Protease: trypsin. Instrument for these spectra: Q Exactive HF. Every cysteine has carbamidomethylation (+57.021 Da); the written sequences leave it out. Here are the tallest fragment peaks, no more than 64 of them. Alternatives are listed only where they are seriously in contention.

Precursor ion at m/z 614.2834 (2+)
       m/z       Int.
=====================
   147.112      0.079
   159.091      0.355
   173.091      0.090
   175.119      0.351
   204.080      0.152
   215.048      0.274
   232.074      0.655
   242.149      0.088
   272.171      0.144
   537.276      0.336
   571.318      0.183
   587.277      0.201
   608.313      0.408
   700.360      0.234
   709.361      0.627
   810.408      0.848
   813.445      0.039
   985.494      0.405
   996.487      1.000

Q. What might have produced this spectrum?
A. ACWTTAGAYAR
Certainty: firm

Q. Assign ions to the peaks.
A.
* 159.09 = imm. W
* 173.09 = internal TA
* 175.12 = y1
* 204.08 = a2
* 232.07 = b2
* 537.28 = y5
* 608.31 = y6
* 709.36 = y7
* 810.41 = y8
* 996.49 = y9

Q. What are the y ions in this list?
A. y1, y5, y6, y7, y8 and y9.